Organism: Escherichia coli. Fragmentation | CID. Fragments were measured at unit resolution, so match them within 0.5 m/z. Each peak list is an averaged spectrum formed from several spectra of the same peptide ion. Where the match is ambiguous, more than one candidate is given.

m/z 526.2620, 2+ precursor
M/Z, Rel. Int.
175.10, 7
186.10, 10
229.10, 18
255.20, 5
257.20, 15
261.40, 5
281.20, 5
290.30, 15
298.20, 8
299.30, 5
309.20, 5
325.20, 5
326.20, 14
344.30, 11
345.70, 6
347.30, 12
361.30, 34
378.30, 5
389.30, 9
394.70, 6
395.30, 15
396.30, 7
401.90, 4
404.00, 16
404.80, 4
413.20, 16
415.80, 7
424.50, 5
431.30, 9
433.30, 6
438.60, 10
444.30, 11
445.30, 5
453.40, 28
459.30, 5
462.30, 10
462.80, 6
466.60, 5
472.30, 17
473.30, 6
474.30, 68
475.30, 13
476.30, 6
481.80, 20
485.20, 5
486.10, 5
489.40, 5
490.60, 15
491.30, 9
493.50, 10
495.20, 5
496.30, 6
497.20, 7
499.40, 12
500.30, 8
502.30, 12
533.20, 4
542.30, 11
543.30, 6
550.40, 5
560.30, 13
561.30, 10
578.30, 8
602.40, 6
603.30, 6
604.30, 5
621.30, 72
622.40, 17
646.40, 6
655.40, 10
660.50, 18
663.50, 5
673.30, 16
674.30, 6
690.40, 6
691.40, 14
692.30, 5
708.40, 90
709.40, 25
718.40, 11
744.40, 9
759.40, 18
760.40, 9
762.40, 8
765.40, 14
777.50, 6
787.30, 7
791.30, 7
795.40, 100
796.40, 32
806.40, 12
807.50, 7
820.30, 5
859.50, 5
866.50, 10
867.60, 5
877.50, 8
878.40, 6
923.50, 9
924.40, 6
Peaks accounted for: 175.10 is y1 | 290.30 is y2 | 361.30 is y3 | 474.30 is y4 | 621.30 is y5 | 708.40 is y6 | 795.40 is y7 | 866.50 is y8 | 923.50 is y9 | 462.30 is y9++ | 186.10 is b3 | 257.20 is b4 | 431.30 is b6 | 578.30 is b7 | 691.40 is b8 | 762.40 is b9 | 877.50 is b10 | 603.30 is y5-H2O | 690.40 is y6-H2O | 777.50 is y7-H2O | 326.20 is b5-H2O | 413.20 is b6-H2O | 560.30 is b7-H2O | 673.30 is b8-H2O | 744.40 is b9-H2O | 859.50 is b10-H2O | 229.10 is a4 | 475.30 is y4 13C | 622.40 is y5 13C | 674.30 is b8-H2O 13C | 692.30 is b8 13C | 709.40 is y6 13C | 796.40 is y7 13C | 867.60 is y8 13C | 924.40 is y9 13C
Top candidate: AGGASSFLADR
Match confidence: 99%
Formula: C44H70N14O16; Share of listed intensity explained: 56%; Cleavages seen: 9 of 10; Source protein: Sulfite reductase [NADPH] flavoprotein alpha-component (cysJ, P38038); Protein positions: 418-428; Organism: Escherichia coli; Order taken from the database: A1-G2